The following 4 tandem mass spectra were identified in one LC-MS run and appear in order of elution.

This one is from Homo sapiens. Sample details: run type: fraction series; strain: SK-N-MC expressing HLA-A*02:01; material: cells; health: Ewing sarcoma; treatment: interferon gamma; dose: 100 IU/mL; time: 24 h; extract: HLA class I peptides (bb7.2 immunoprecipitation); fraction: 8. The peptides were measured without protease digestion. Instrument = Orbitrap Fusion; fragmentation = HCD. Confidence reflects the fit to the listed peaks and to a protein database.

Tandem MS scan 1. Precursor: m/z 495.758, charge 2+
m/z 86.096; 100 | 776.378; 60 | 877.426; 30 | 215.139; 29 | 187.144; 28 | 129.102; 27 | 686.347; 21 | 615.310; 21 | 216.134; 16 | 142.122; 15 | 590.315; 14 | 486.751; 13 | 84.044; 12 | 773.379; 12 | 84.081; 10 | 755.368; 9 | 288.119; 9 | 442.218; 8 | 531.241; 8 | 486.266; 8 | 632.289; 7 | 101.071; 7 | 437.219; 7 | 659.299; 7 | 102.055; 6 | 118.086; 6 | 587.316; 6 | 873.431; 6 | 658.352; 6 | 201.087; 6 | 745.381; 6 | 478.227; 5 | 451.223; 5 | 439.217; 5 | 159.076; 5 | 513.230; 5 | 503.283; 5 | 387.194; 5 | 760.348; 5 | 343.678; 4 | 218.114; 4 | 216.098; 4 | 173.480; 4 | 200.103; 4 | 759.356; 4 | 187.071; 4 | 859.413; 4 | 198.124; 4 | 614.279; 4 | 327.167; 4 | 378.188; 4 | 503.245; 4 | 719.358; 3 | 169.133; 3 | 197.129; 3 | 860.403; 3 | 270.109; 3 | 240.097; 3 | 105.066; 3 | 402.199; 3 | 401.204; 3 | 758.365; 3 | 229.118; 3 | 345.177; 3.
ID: ITGESKEQV
How sure: fairly high
Other candidates: none found
Modifications: none | Molecular formula: C41H71N11O17 | Intensity explained: 64% | Cleavages seen: 6 of 8
Assigned peaks: [(118.086, "y(1)"), (503.283, "y(4)"), (590.315, "y(5)"), (719.358, "y(6)"), (776.378, "y(7)"), (877.426, "y(8)"), (439.217, "y(8)(2+)"), (215.139, "b(2)"), (401.204, "b(4)"), (873.431, "b(8)"), (437.219, "b(8)(2+)"), (229.118, "y(2)-17"), (758.365, "y(7)-18"), (759.356, "y(7)-17"), (859.413, "y(8)-18"), (860.403, "y(8)-17"), (197.129, "b(2)-18"), (187.144, "a(2)"), (486.751, "p-18(2+)"), (159.076, "TG internal"), (187.071, "GE internal"), (198.124, "SK-18 internal"), (216.134, "SK internal"), (270.109, "TGE-18 internal"), (288.119, "TGE internal"), (327.167, "ESK-18 internal"), (345.177, "ESK internal"), (402.199, "GESK internal"), (84.044, "E-18 immonium"), (84.081, "K-17 immonium"), (86.096, "L/I immonium"), (101.071, "Q immonium"), (102.055, "E immonium")]

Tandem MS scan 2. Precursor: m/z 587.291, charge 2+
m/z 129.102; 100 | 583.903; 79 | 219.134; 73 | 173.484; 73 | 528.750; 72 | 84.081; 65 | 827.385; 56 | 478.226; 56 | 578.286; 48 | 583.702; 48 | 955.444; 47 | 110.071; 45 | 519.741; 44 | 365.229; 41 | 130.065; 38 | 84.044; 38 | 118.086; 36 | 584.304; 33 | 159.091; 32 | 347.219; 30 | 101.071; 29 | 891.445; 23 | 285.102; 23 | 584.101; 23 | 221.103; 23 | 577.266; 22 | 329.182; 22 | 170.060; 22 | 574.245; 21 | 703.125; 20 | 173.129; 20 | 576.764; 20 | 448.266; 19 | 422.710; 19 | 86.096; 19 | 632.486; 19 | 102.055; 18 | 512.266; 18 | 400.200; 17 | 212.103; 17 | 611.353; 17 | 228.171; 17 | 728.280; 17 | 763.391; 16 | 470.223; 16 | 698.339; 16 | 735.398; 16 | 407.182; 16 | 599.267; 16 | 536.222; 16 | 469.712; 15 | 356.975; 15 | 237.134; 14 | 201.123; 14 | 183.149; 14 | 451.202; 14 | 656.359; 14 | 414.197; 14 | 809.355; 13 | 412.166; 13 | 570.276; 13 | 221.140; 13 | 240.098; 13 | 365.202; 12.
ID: KVHM(+15.99)WEQTV
How sure: high
Other candidates: none found
Modifications: oxidation on M4 | Molecular formula: C52H80N14O15S | Intensity explained: 50% | Cleavages seen: 7 of 8
Assigned peaks: [(118.086, "y(1)"), (219.134, "y(2)"), (809.355, "y(6)"), (228.171, "b(2)"), (365.229, "b(3)"), (512.266, "b(4)"), (698.339, "b(5)"), (827.385, "b(6)"), (414.197, "b(6)(2+)"), (955.444, "b(7)"), (478.226, "b(7)(2+)"), (528.750, "b(8)(2+)"), (201.123, "y(2)-18"), (329.182, "y(3)-18"), (347.219, "b(3)-18"), (448.266, "b(4)-64"), (763.391, "b(6)-64"), (891.445, "b(7)-64"), (469.712, "b(7)-17(2+)"), (519.741, "b(8)-18(2+)"), (578.286, "p-18(2+)"), (84.044, "E-18 immonium"), (84.081, "K-17 immonium"), (101.071, "Q immonium"), (102.055, "E immonium"), (110.071, "H immonium"), (159.091, "W immonium")]

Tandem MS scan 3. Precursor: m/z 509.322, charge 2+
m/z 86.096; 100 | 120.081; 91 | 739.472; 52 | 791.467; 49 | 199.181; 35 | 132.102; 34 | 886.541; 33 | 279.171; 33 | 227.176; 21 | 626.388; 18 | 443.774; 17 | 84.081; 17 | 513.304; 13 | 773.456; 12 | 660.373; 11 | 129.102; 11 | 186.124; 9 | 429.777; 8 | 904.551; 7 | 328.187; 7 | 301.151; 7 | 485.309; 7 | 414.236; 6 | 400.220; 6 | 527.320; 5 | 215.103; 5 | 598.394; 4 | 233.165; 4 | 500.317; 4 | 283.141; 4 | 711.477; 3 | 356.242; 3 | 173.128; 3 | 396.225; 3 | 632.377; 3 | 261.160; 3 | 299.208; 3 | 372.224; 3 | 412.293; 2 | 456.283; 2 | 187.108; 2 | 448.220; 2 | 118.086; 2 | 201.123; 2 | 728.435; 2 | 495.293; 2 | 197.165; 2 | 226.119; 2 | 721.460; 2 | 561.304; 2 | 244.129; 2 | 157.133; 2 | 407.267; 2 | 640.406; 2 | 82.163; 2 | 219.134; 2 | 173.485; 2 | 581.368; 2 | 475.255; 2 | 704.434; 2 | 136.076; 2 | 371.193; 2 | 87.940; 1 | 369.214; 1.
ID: LLGKDVLFL
How sure: high
Other candidates: none found
Modifications: none | Molecular formula: C50H84N10O12 | Intensity explained: 85% | Cleavages seen: 7 of 8
Assigned peaks: [(132.102, "y(1)"), (279.171, "y(2)"), (791.467, "y(7)"), (904.551, "y(8)"), (227.176, "b(2)"), (412.293, "b(4)"), (527.320, "b(5)"), (626.388, "b(6)"), (739.472, "b(7)"), (886.541, "b(8)"), (443.774, "b(8)(2+)"), (261.160, "y(2)-18"), (773.456, "y(7)-18"), (721.460, "b(7)-18"), (199.181, "a(2)"), (598.394, "a(6)"), (711.477, "a(7)"), (500.317, "p-18(2+)"), (186.124, "GK internal"), (187.108, "DV-28 internal"), (215.103, "DV internal"), (244.129, "KD internal"), (299.208, "LGK internal"), (301.151, "GKD internal"), (328.187, "DVL internal"), (400.220, "GKDV internal"), (414.236, "LGKD internal"), (456.283, "KDVL internal"), (475.255, "DVLF internal"), (84.081, "K-17 immonium"), (86.096, "L/I immonium"), (120.081, "F immonium")]

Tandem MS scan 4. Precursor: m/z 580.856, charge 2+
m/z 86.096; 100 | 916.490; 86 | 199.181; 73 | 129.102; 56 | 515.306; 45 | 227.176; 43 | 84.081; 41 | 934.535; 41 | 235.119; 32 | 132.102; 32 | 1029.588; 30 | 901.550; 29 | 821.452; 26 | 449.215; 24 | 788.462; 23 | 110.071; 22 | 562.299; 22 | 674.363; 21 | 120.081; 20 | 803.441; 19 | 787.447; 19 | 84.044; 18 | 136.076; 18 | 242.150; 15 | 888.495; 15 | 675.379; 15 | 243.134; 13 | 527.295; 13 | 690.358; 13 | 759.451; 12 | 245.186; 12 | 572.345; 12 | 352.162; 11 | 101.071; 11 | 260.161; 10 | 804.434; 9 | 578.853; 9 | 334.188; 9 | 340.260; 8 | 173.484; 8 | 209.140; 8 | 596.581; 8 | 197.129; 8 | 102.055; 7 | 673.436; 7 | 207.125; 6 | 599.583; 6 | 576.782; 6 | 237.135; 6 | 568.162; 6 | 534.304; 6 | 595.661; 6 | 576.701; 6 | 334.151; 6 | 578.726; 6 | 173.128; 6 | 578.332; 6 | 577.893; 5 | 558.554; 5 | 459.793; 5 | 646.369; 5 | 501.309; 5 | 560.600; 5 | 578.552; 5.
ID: LILPHVDIQL
How sure: fairly high
Other candidates: none found
Modifications: none | Molecular formula: C55H93N13O14 | Intensity explained: 57% | Cleavages seen: 6 of 9
Assigned peaks: [(132.102, "y(1)"), (260.161, "y(2)"), (821.452, "y(7)"), (934.535, "y(8)"), (227.176, "b(2)"), (340.260, "b(3)"), (673.436, "b(6)"), (788.462, "b(7)"), (901.550, "b(8)"), (515.306, "b(9)(2+)"), (242.150, "y(2)-18"), (243.134, "y(2)-17"), (803.441, "y(7)-18"), (199.181, "a(2)"), (572.345, "p-17(2+)"), (207.125, "PH-28 internal"), (209.140, "HV-28 internal"), (235.119, "PH internal"), (237.135, "HV internal"), (334.188, "PHV internal"), (352.162, "HVD internal"), (449.215, "PHVD internal"), (562.299, "PHVDI internal"), (690.358, "PHVDIQ internal"), (84.044, "Q-17 immonium"), (86.096, "L/I immonium"), (101.071, "Q immonium"), (110.071, "H immonium")]